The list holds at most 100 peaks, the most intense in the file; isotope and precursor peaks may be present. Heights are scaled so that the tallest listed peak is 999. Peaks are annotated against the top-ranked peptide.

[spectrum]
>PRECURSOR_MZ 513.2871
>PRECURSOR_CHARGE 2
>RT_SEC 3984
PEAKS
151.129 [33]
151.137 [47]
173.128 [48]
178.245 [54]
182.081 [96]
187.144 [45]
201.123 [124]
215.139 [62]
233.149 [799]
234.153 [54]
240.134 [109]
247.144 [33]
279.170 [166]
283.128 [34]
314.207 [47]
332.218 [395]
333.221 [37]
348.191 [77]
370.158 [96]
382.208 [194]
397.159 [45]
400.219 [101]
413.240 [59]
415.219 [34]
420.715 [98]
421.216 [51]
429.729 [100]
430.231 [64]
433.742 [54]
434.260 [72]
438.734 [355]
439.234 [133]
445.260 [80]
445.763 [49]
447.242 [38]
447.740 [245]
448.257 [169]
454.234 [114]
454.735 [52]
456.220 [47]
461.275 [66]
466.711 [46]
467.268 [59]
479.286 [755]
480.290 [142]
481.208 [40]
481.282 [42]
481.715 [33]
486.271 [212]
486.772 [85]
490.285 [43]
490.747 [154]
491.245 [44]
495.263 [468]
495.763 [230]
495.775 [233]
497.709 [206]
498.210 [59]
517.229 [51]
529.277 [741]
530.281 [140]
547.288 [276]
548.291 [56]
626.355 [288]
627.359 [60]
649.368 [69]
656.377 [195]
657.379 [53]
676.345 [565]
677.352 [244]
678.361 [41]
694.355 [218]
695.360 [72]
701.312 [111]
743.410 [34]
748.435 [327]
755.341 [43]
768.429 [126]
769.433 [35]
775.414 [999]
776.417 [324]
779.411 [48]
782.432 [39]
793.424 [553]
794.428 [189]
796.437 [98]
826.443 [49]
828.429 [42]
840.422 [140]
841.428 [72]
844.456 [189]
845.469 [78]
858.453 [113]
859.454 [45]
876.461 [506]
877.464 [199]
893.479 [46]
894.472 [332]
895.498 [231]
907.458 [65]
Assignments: 233.149: y(2); 332.218: y(3); 479.286: y(4); 626.355: y(5); 768.429: y(7); 400.219: b(4); 547.288: b(5); 694.355: b(6); 793.424: b(7); 894.472: b(8); 447.740: b(8)++; 215.139: y(2)-H2O; 314.207: y(3)-H2O; 461.275: y(4)-H2O; 240.134: b(2)-H2O; 382.208: b(4)-H2O; 529.277: b(5)-H2O; 676.345: b(6)-H2O; 775.414: b(7)-H2O; 876.461: b(8)-H2O; 438.734: b(8)-H2O++; 173.128: internal VT-CO; 201.123: internal VT; 247.144: internal FV; 348.191: internal FVT; 495.263: internal FFVT; 234.153: y(2) isotope; 333.221: y(3) isotope; 439.234: b(8)-H2O++ isotope; 480.290: y(4) isotope; 530.281: b(5)-H2O isotope; 548.291: b(5) isotope; 627.359: y(5) isotope; 677.352: b(6)-H2O isotope; 678.361: b(6)-H2O 2nd isotope; 695.360: b(6) isotope; 769.433: y(7) isotope; 776.417: b(7)-H2O isotope; 794.428: b(7) isotope; 877.464: b(8)-H2O isotope
Leading candidate: EKAAFFVTL
Confidence in the match: very high
Mods: none
Matched intensity: 66%
Bond coverage: 6 of 8
Protein match: Carnitine O-palmitoyltransferase 1, liver isoform (CPT1A, P50416)
Taxon: Homo sapiens
Residues whose order the peaks leave open: E1-K2

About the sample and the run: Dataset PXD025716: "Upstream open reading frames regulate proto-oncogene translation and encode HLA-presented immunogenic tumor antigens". Organism of origin: Homo sapiens. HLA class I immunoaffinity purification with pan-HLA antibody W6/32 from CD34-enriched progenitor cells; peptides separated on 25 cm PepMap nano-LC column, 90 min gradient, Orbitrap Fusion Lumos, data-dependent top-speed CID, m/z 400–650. Sample details: material: CD34-enriched hematopoietic progenitor cells from mobilized blood; clinical group: benign (no hematological malignancy); extract: HLA class I peptides (W6/32 immunoaffinity); method: nano-LC-MS/MS, Orbitrap Fusion Lumos, CID, positive. These peptides were analyzed without prior protease digestion. Frag. method: CID.